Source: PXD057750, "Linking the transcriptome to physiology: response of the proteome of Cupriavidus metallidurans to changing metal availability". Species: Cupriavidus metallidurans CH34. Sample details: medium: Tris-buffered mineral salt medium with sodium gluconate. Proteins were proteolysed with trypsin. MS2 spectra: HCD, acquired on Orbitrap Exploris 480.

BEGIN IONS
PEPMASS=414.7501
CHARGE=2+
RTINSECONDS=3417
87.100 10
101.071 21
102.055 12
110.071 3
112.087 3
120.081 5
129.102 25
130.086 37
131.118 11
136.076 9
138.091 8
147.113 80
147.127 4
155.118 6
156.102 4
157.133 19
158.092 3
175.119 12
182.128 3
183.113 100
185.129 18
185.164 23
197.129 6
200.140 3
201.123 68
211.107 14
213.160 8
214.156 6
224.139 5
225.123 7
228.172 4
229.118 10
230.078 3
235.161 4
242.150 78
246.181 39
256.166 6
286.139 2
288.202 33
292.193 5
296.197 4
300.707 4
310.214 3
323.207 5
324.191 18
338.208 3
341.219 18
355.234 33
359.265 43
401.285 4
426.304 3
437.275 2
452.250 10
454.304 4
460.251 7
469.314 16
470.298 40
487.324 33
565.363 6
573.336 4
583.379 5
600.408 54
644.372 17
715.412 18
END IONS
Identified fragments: y1 = 175.12 | y2 = 288.20 | y4 = 460.25 | y5 = 573.34 | y6 = 644.37 | y7 = 715.41 | b2 = 185.13 | b3 = 256.17 | y1-NH3 = 158.09 | a2 = 157.13 | a3 = 228.17 | imm. R-NH3 = 112.09
Suggested sequence: IAALGDLR
Reliability: strong, 90%
PTMs: none
Mass error: -1.0 ppm
Cleavages seen: 6 of 7
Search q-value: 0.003
Residues the ladder does not order: G5-D6